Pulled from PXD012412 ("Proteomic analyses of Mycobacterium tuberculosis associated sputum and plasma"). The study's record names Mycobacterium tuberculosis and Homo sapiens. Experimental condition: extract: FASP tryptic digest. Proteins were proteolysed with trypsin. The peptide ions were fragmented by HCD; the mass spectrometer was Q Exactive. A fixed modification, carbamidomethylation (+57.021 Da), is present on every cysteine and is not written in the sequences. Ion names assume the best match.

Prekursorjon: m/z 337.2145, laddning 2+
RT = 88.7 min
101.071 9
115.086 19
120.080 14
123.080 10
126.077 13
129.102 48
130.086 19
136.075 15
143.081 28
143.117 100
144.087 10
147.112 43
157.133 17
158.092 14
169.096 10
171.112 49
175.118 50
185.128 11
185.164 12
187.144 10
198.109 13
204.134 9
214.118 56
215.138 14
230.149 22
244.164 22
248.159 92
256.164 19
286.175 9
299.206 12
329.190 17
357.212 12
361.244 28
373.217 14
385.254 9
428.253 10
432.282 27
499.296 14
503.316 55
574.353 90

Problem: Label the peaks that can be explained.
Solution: y1 +K 147.11, y2 +T 248.16, y3 +L 361.24, y4 +A 432.28, y5 +A 503.32, y6 +A 574.35, b2 +VA 171.11, y1-H2O 129.10, y1-NH3 130.09, y2-H2O 230.15, a2 143.12, int. AA-CO 115.09, int. AA 143.08, int. AL-CO 157.13, int. AL 185.13, int. LT-CO 187.14, int. AAA 214.12, int. LT 215.14, int. AAL 256.16, int. ALT 286.18, int. AALT 357.21

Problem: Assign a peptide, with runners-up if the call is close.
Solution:
1. VAAALTK: very high

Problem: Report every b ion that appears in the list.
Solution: b2.

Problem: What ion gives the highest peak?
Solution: What appears at m/z 143.117 is a2, namely the first 2 residues (VA), charge 1+, minus CO.